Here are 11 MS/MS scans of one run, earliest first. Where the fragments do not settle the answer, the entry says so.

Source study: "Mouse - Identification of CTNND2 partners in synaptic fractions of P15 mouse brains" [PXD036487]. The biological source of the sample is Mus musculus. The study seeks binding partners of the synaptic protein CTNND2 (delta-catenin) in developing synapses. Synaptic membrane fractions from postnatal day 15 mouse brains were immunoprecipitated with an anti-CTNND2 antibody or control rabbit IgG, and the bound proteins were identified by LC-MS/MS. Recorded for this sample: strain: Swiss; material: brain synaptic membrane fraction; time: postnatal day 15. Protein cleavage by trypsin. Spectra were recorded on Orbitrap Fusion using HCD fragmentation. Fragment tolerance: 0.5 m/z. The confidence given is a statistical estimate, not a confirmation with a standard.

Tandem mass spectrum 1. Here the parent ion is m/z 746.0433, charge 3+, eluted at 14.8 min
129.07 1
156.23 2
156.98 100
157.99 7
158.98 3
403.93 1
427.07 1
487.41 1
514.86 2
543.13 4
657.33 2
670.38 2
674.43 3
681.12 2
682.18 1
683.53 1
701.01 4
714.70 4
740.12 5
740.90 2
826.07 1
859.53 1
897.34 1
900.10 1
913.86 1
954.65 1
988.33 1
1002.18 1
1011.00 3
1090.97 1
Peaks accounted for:
ion	m/z
y20++	1011.00
y20+++	674.43
y1-H2O	156.98
Proposed peptide: QSLGSDRASVTSTSTSKPSSPR
Assignment confidence: 0.60
Neutral mass: 2235.108 Da

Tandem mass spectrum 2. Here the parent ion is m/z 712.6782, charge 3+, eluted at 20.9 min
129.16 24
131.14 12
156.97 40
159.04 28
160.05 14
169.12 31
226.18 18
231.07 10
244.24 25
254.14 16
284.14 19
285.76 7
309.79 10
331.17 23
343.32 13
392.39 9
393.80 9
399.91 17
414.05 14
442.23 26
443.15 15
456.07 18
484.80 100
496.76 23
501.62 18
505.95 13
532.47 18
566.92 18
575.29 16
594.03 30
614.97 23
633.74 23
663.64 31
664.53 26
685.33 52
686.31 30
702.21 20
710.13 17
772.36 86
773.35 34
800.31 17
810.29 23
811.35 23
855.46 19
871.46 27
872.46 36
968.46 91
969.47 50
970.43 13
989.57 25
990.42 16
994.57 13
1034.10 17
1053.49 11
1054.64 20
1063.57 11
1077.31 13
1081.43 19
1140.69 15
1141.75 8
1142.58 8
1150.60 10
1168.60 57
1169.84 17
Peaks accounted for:
ion	m/z
y2	244.24
y3	331.17
y6	685.33
y6++	343.32
y7	772.36
y8	871.46
y9	968.46
y9++	484.80
y11	1142.58
y13++	663.64
y19++	989.57
b2	159.04
b8	810.29
b10	994.57
b11	1081.43
b12	1168.60
b13++	633.74
y2-H2O	226.18
y4-H2O	442.23
y5-H2O++	285.76
b11-H2O++	532.47
a2	131.14
y6 iso1	686.31
y7 iso1	773.35
y9 iso1	969.47
Proposed peptide: ASSSYRGTPSSSPVSPQESPK
Assignment confidence: 0.99
Molecular formula: C89H142N26O35
Precursor error: -0.1 ppm
Neutral mass: 2135.013 Da
Order taken from the database: A1-S2, S3-T8, P9-S10, P16-E18, P20-K21

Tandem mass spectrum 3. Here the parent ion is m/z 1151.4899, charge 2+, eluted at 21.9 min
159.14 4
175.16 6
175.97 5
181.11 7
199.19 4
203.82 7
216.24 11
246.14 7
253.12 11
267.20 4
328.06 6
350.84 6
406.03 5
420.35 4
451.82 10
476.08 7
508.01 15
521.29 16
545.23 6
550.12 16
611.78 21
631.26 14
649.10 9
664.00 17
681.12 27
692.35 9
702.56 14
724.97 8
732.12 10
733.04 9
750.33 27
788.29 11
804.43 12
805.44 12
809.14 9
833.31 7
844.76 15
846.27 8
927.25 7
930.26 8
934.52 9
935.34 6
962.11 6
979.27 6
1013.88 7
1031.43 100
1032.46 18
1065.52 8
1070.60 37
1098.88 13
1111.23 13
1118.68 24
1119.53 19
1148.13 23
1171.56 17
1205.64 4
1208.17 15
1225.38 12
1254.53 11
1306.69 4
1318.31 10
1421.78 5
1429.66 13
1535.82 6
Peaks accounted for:
ion	m/z
y1	175.16
y2	246.14
y4	420.35
y5	521.29
y6	649.10
y7	750.33
y9	934.52
y10	1031.43
y11	1118.68
y12	1205.64
y13	1306.69
y14	1421.78
y15	1535.82
b2	216.24
b4	508.01
y6-H2O	631.26
b2-NH3	199.19
b3-NH3	328.06
b6-H2O	692.35
b9-NH3	979.27
b12-NH3	1254.53
y9 iso1	935.34
y10 iso1	1032.46
y11 iso1	1119.53
Proposed peptide: SQEYDSGNDTSSPPSTQTSSAR
Assignment confidence: 0.99
Molecular formula: C90H140N28O43
Precursor error: +1.0 ppm
Neutral mass: 2300.965 Da
Order taken from the database: S1-Q2, E3-Y4, D5-G7, P14-S15

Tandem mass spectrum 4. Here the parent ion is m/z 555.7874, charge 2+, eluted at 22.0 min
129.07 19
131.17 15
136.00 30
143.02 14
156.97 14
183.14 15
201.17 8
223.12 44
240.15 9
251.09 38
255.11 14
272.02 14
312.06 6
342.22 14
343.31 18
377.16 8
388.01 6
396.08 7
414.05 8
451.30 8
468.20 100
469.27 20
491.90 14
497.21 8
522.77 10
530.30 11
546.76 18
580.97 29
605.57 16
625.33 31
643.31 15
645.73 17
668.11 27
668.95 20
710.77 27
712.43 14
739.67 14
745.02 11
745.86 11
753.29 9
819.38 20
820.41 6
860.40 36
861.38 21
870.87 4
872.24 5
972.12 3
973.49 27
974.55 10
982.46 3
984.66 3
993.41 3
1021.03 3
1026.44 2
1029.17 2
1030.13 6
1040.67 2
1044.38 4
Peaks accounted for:
ion	m/z
y2	272.02
y4	468.20
y7	860.40
y8	973.49
b2	251.09
b3	414.05
b5	643.31
y1-H2O	156.97
y2-NH3	255.11
y4-NH3	451.30
b3-H2O	396.08
b5-H2O	625.33
a2	223.12
prec-H2O++	546.76
imm Y	136.00
y4 iso1	469.27
y7 iso1	861.38
y8 iso1	974.55
Proposed peptide: HLYNDPVPR
Assignment confidence: 0.99
Molecular formula: C50H75N15O14
Precursor error: -1.4 ppm
Neutral mass: 1109.560 Da
Order taken from the database: N4-D5, P6-V7, P8-R9

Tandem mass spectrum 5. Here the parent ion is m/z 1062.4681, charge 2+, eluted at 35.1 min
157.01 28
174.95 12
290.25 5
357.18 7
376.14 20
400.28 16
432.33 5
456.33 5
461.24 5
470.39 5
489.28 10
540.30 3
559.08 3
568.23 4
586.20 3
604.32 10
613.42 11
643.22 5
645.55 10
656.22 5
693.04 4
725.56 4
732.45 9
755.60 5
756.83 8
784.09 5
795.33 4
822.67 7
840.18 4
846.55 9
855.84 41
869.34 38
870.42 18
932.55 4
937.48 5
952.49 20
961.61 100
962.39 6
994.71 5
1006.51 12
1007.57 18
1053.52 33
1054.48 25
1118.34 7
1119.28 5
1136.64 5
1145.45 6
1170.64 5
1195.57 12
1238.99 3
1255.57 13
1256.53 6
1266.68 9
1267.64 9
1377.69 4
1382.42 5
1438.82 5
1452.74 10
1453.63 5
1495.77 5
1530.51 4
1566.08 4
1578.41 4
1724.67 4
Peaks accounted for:
ion	m/z
y4	400.28
y6	643.22
y8	869.34
y9	1006.51
y10++	568.23
y11	1266.68
y13	1452.74
y16++	855.84
y18++	961.61
b6	559.08
b12	1255.57
b16	1724.67
y1-H2O	157.01
y12-H2O	1377.69
y16-H2O++	846.55
y18-H2O++	952.49
b14-H2O++	732.45
y1 or a2	174.95
prec-H2O++	1053.52
y8 iso1	870.42
b12 iso1	1256.53
Proposed peptide: TTPDGSIGEMEHPENEPAGR
Assignment confidence: 0.99
Molecular formula: C86H134N26O35S
Precursor error: -0.4 ppm
Neutral mass: 2122.922 Da
Order taken from the database: P3-D4, G5-S6, G8-E9, P13-E14, N15-E16, P17-R20

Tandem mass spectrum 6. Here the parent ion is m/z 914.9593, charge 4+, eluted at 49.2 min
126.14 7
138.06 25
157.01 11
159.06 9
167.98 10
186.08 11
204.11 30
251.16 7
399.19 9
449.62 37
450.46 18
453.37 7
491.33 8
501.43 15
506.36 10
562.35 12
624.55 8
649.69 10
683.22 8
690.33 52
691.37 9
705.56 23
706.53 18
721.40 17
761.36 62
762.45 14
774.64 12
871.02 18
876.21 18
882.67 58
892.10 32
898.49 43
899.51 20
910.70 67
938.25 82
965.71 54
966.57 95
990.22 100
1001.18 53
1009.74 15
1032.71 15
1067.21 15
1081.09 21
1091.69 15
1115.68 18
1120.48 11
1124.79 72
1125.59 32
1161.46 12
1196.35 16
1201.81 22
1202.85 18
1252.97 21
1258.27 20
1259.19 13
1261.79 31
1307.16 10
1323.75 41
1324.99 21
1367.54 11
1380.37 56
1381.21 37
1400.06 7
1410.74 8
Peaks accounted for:
ion	m/z
y4	491.33
y5	562.35
y7	690.33
y8	761.36
y9	898.49
y9++	449.62
y10++	506.36
y14++	705.56
y18++	892.10
y25++	1252.97
b3	399.19
b18++	938.25
b21++	1081.09
b21+++	721.40
b22++	1124.79
b24++	1201.81
b25++	1258.27
b26++	1323.75
b27++	1380.37
b28+++	966.57
b29+++	990.22
b31+++	1032.71
y1-H2O	157.01
b4-NH3	453.37
b22-H2O++	1115.68
prec-H2O++++	910.70
y7 iso1	691.37
y8 iso1	762.45
y9 iso1	899.51
Proposed peptide: RLEAENGPTPSPGRSPLDSQASPGLMLHAGAATSQR
Assignment confidence: 0.90
Molecular formula: C152H250N50O53S
Precursor error: -1.2 ppm
Neutral mass: 3655.808 Da
Order taken from the database: R1-E3, A4-S11, P12-D18, S19-A21, P23-G24, G30-A31, T33-R36

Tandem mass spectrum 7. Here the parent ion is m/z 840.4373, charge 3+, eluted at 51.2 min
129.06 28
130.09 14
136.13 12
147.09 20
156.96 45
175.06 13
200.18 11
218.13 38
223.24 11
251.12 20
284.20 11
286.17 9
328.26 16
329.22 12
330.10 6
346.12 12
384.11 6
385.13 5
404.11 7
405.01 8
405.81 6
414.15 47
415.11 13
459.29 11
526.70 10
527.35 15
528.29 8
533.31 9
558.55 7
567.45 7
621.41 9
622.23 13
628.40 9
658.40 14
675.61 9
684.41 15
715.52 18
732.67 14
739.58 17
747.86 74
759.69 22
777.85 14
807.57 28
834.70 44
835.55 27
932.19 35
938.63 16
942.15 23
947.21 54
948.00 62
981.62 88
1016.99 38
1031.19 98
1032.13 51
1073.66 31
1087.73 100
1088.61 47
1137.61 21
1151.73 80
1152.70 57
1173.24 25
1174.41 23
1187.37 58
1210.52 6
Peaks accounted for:
ion	m/z
y1	147.09
y2	218.13
y3	346.12
y4	459.29
y5	558.55
y15++	938.63
b3	286.17
b15++	932.19
b16++	981.62
b17++	1031.19
b18++	1087.73
b19++	1151.73
b20++	1187.37
y1-H2O	129.06
y3-H2O	328.26
y2-H2O or b4++	200.18
prec-H2O+++	834.70
imm Y	136.13
Proposed peptide: TALLNMDRENREQYQVVIQAK
Assignment confidence: 0.99
Molecular formula: C107H179N33O35S
Precursor error: -2.4 ppm
Neutral mass: 2518.290 Da
Order taken from the database: T1-L3, L4-M6, D7-Q15

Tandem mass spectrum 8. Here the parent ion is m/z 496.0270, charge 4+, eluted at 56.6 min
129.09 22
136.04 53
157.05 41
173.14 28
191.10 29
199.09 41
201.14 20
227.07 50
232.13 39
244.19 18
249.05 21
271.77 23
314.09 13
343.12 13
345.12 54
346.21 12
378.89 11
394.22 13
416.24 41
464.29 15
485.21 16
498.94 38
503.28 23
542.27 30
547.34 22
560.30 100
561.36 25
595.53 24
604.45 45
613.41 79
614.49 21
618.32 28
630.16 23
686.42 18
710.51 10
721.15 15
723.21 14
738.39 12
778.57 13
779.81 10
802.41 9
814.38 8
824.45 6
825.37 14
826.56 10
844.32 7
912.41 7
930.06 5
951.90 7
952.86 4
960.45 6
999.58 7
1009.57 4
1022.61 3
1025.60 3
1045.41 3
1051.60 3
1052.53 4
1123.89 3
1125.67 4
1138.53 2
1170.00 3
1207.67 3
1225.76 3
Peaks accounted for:
ion	m/z
y2	232.13
y3	345.12
y4	416.24
y5	503.28
y6	560.30
y8++	378.89
b2	201.14
b4	485.21
b9	1051.60
b11	1225.76
b11++	613.41
y1-H2O	157.05
y6-H2O	542.27
y8-H2O	738.39
y10-H2O	912.41
b11-H2O	1207.67
b11-H2O++	604.45
a2 or y3++	173.14
b7 or y9-H2O	825.37
y6 iso1	561.36
Proposed peptide: SIFHLKVPESSPVGSAIGR
Assignment confidence: 0.99
Molecular formula: C89H145N25O26
Precursor error: -0.2 ppm
Neutral mass: 1980.079 Da
Order taken from the database: S1-I2, F3-H4, L5-E9, P12-V13, G18-R19

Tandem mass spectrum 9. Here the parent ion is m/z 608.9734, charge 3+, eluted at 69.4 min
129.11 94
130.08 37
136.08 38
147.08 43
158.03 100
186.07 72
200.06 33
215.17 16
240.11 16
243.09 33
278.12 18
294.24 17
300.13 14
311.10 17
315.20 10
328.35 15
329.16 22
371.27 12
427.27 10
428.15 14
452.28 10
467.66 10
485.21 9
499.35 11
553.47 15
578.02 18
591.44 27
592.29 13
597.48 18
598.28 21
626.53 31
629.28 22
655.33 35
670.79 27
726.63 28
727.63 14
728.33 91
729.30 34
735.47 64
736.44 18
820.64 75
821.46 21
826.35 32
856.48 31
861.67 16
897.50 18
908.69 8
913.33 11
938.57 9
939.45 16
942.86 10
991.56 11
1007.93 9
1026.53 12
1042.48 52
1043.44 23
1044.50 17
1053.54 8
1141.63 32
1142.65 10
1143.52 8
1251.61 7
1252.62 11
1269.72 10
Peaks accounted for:
ion	m/z
y1	147.08
y2	294.24
y6	728.33
y7	856.48
y8	1042.48
y9	1141.63
y10	1269.72
y11++	670.79
y12++	735.47
y14++	820.64
b2	186.07
b3	243.09
b11++	598.28
y1-H2O	129.11
y10-H2O	1251.61
y10-NH3	1252.62
a2	158.03
a3	215.17
b5 or b9++	485.21
y6 iso1	729.30
y8 iso1	1043.44
y9 iso1	1142.65
Proposed peptide: NAGIEAQVWKPSFCFK
Assignment confidence: 0.99
Molecular formula: C85H125N21O22S
Precursor error: -2.5 ppm
Neutral mass: 1823.898 Da
Order taken from the database: N1-A2, S12-C14

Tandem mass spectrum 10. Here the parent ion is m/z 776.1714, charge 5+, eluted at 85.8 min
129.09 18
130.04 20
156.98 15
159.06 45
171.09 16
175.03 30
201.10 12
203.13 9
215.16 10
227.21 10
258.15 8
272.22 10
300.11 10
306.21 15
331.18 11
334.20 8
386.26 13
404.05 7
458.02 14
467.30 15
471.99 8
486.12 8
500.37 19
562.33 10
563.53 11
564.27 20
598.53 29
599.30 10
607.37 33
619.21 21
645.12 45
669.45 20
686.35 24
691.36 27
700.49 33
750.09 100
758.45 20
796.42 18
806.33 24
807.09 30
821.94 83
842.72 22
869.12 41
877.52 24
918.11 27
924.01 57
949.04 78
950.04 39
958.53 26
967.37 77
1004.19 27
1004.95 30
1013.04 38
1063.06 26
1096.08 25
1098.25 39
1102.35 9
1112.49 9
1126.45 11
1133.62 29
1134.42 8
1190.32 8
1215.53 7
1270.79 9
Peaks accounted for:
ion	m/z
y1	175.03
y2	331.18
y16++	949.04
y17++	1013.04
y19++	1098.25
y21++	1190.32
b9	1126.45
b11++	700.49
b12++	750.09
b15++	877.52
y4-NH3	486.12
a1	129.09
b10++ or b5-H2O	607.37
b13++ or y13++	806.33
b16-H2O++ or y24+++	918.11
y20++ or b20++	1133.62
imm W	159.06
Proposed peptide: RLSMHPLYQSWVIAAVQGNNEVSMWDMETGDRR
Assignment confidence: 0.90
Molecular formula: C167H258N50O51S3
Precursor error: -2.3 ppm
Neutral mass: 3875.821 Da
Order taken from the database: R1-Q9, S10-W11, I13-A14, G18-D31

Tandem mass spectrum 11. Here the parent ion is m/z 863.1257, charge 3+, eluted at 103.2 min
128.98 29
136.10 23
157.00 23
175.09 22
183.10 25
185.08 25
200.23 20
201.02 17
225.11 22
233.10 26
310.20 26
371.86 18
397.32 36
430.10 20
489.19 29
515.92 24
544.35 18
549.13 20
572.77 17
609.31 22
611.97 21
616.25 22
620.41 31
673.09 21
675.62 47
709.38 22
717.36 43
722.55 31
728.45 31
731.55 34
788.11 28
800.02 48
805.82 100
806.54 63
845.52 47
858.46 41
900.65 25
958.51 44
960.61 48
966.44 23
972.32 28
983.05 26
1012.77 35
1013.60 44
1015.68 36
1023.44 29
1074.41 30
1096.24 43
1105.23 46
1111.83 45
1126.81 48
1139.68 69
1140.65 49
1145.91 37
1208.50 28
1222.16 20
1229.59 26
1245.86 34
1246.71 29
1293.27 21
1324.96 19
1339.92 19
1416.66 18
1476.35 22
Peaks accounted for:
ion	m/z
y5	489.19
y7	717.36
y8	845.52
y9	958.51
y12	1245.86
y15++	788.11
y20++	1096.24
y20+++	731.55
y21++	1139.68
y22++	1208.50
y22+++	805.82
b3	310.20
b4	397.32
b5	544.35
b6	673.09
b8	900.65
b9	1013.60
b11	1229.59
b13++	722.55
y12 iso1	1246.71
Proposed peptide: TAHSFEQVLTDITDAIKLDSGVVK
Assignment confidence: 0.99
Molecular formula: C114H187N29O39
Precursor error: +0.5 ppm
Neutral mass: 2586.355 Da
Order taken from the database: T1-A2, Q7-V8, T10-D11, D14-A15, L18-D19, S20-K24